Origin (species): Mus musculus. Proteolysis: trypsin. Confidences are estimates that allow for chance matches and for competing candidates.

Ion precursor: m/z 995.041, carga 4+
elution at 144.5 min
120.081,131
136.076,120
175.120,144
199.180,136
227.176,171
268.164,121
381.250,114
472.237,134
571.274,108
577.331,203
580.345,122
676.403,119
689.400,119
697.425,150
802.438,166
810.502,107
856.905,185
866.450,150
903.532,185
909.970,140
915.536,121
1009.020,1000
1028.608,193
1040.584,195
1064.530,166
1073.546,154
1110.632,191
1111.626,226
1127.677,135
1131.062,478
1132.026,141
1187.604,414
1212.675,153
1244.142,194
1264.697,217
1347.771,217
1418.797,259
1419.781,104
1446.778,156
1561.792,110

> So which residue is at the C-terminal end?
That is arginine (R).

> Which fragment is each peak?
175.12 -> y1 +R, 577.33 -> y5, 676.40 -> y6 +V, 903.53 -> y8 +NL, 1040.58 -> y9 +H, 1111.63 -> y10 +A, 1212.68 -> y11 +T, 1446.78 -> y13 +SF, 1561.79 -> y14 +D, 866.45 -> y16++ +GL, 909.97 -> y17++ +S, 1009.02 -> y19++ +PT, 1073.55 -> y20++ +E, 1131.06 -> y21++ +D, 1187.60 -> y22++ +L, 1244.14 -> y23++ +I, 697.43 -> b7, 810.50 -> b8 +L, 1110.63 -> b10 +WN, 1264.70 -> b12 +PG, 1064.53 -> y20-H2O++, 199.18 -> internal LL-CO, 227.18 -> internal LL, 268.16 -> internal PGI, 381.25 -> internal PGIL, 571.27 -> internal PTSGLD, 120.08 -> Imm-F

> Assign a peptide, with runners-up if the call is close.
VSIGVQLLWNPGILILDEPTSGLDSFTAHNLVTTLSR
ID confidence: 99%